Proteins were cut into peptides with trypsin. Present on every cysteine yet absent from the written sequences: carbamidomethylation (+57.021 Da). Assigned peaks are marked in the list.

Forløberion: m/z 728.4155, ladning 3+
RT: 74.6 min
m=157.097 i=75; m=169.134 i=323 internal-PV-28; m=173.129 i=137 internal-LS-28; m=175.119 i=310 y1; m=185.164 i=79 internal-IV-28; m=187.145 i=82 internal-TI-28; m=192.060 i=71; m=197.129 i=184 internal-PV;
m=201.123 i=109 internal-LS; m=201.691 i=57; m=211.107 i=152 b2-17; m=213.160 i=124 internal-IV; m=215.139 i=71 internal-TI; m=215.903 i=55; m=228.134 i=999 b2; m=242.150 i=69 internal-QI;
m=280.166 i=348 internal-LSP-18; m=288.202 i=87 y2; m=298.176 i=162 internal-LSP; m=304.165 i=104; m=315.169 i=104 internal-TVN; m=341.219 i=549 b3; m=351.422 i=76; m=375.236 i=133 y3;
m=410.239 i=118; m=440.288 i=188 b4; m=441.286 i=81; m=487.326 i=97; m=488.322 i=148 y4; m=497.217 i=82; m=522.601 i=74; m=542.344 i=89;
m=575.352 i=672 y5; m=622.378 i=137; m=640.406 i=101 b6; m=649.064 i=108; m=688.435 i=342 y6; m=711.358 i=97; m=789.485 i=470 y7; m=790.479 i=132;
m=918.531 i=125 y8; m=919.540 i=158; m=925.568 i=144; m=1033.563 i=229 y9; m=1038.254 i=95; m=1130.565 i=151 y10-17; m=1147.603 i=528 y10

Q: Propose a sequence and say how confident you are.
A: VQIVLSPVTVNDETISISIR (prob. 0.99)

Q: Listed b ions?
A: b2, b3, b4 and b6.

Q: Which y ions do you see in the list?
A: y1, y2, y3, y4, y5, y6, y7, y8, y9 and y10.

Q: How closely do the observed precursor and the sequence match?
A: Using the theoretical m/z of 728.4142, one obtains an error of +1.7 ppm.

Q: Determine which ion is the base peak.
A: The peak at m/z 228.134 is the ion b2, which here means the first 2 residues (VQ), charge 1+.